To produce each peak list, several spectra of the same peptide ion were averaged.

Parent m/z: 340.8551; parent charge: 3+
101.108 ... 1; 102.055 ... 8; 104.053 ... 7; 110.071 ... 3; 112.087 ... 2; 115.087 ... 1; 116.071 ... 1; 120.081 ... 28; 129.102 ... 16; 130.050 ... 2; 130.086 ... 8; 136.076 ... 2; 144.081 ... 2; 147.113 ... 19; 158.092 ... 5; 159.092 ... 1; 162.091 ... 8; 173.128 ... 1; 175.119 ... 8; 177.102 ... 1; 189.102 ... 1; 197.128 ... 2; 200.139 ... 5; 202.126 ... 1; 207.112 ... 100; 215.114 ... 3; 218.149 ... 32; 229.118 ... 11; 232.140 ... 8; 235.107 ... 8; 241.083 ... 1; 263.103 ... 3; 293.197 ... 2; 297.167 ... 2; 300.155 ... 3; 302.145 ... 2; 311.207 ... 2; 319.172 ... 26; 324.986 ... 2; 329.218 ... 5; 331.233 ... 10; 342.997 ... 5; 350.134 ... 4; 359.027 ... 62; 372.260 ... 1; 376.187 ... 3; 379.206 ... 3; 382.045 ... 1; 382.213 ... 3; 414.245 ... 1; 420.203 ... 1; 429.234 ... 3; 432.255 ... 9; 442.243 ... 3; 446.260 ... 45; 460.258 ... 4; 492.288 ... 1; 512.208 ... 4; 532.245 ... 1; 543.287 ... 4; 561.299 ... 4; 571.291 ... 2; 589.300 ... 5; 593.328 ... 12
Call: KSIMELSGR, confident, 99%
Calculated monoisotopic mass: 1019.5434 Da
Matched intensity: 21%
Bond coverage: 6 of 8
Order taken from the database: K1-I3
Marked peaks: a1 = 101.108, E immonium = 102.055, M immonium = 104.053, R-NH3 immonium = 112.087, y1-NH3 = 158.092, y1-NH3 iso1 = 159.092, y1 = 175.119, y2-NH3 = 215.114, y2 = 232.140, y3-NH3 = 302.145, b3-H2O = 311.207, y3 = 319.172, b3 = 329.218, y4-H2O = 414.245, y4 = 432.255, b4-H2O = 442.243, b4 = 460.258, y5-H2O = 543.287, y5 = 561.299, b5-H2O = 571.291, b5 = 589.300

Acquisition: This sample is of Escherichia coli origin. Note that fragmentation was by HCD.